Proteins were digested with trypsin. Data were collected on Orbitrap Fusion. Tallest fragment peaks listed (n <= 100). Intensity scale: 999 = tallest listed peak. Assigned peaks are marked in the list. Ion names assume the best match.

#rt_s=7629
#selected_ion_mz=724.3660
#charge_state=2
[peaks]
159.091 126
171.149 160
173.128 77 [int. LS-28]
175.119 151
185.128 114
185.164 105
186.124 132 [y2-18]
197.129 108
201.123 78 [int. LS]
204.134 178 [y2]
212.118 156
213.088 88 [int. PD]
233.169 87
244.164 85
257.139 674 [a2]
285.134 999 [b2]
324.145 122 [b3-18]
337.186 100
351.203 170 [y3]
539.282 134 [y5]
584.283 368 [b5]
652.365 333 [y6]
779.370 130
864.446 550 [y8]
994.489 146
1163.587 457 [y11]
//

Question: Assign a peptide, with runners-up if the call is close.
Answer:
- HFGIEPDLSTFGK (prob. 0.99)

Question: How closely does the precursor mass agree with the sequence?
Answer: The calculated value is m/z 724.3644, and the resulting error is +2.2 ppm.

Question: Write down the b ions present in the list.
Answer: b2 and b5.

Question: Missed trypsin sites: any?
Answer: Zero.

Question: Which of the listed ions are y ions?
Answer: y2, y3, y5, y6, y8 and y11.